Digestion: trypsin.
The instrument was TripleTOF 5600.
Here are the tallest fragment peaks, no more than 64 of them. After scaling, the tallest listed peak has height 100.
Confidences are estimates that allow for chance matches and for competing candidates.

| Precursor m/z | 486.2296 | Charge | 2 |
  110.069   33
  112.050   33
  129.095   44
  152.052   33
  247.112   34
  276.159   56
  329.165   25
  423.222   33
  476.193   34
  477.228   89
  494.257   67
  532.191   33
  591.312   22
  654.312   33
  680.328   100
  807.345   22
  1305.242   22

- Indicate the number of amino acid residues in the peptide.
  It contains 8 residues.

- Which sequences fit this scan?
  QYGEAFEK
Confidence in the match: near certain
Alternatives: n/a

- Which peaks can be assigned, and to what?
  * 276.159 = y2+
* 423.222 = y3+
* 494.257 = y4+
* 680.328 = y6+
* 807.345 = b7-H2O+
* 477.228 = p-H2O++

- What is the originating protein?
  Dihydrolipoyllysine-residue succinyltransferase component of 2-oxoglutarate dehydrogenase complex (sucB, P0AFG7), residues 219 to 226.

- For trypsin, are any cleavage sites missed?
  Zero missed sites.